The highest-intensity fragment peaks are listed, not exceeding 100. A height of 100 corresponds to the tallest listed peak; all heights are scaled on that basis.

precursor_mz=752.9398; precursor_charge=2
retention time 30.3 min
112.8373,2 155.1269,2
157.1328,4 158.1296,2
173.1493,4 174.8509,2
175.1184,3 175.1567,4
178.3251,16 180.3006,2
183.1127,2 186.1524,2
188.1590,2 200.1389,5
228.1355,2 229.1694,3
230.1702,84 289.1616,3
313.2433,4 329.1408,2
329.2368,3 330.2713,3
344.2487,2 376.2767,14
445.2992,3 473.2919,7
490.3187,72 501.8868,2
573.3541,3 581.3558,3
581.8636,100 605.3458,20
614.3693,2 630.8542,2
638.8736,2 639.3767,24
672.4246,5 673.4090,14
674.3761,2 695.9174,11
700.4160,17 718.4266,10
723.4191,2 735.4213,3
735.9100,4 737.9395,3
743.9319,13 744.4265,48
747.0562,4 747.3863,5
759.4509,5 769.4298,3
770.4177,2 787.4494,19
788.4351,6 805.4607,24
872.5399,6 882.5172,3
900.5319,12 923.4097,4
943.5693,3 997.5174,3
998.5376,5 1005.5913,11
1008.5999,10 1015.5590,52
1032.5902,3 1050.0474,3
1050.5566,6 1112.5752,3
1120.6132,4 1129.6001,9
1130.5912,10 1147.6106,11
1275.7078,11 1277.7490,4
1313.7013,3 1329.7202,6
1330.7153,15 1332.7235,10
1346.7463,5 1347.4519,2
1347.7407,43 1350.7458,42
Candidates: {"NLDK[TMT6plex]SIDNK[TMT6plex]": "firm"}
Molecular formula: C59[13C]8H115N15[15N]2O21
Theoretical neutral mass: 1503.8663 Da
Explained intensity: 66%
Annotated peaks: 200.1389 = a2 | 228.1355 = b2 | 230.1702 = whole tag | 376.2767 = y1 | 445.2992 = internal K[TMT6plex]S | 473.2919 = y2-NH3 | 490.3187 = y2 | 573.3541 = y6-NH3^2 | 581.8636 = y6^2 | 605.3458 = y3 | 639.3767 = y7^2 | 672.4246 = a4 | 673.4090 = internal LDK[TMT6plex]S | 695.9174 = y8^2 | 700.4160 = b4 | 718.4266 = y4 | 743.9319 = parent-H2O^2 | 744.4265 = parent-NH3^2 | 759.4509 = a5 | 769.4298 = b5-H2O | 770.4177 = b5-NH3 | 787.4494 = b5 | 788.4351 = y5-NH3 | 805.4607 = y5 | 872.5399 = a6 | 882.5172 = b6-H2O | 900.5319 = b6 | 998.5376 = b7-NH3 | 1015.5590 = b7 | 1112.5752 = b8-NH3 | 1129.6001 = b8 | 1277.7490 = y7

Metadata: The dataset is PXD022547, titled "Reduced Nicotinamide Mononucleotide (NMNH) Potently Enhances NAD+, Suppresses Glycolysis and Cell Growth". Sample species: Homo sapiens. Sample details: material: cultured cells. Cleavage enzyme: trypsin. For these measurements the instrument was Orbitrap Fusion Lumos and fragmentation was done by HCD.